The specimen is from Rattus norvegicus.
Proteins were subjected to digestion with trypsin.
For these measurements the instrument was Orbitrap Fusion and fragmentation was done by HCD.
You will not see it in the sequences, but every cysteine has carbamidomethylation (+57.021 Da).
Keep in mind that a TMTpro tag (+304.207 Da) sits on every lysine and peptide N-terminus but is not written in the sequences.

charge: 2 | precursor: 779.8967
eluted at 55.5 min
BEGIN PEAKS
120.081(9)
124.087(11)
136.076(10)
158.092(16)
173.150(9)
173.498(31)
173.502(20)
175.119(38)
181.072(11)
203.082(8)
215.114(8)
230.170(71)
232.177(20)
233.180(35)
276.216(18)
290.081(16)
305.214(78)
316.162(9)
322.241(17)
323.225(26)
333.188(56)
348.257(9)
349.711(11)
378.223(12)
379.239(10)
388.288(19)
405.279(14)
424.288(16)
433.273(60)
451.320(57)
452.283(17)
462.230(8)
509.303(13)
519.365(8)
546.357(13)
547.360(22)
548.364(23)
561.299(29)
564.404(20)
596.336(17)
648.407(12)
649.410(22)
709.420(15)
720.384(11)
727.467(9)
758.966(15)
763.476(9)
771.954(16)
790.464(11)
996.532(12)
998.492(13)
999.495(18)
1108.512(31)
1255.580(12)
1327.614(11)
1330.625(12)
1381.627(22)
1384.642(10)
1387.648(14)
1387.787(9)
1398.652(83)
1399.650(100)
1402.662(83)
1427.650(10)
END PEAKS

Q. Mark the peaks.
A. 175.119 [y1]; 333.188 [y3]; 462.230 [y4]; 561.299 [y5]; 452.283 [b1]; 509.303 [b2]; 596.336 [b3]; 709.420 [b4]; 998.492 [b6]; 158.092 [y1-NH3]; 215.114 [y2-NH3]; 316.162 [y3-NH3]; 424.288 [a1]; 120.081 [immonium F]; 305.214 [cleaved tag]

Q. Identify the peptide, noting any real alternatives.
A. FGSLCEVETGR
Reliability: 0.99
Also possible: none close

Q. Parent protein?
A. Agrin (Agrn, P25304), residues 437 to 447.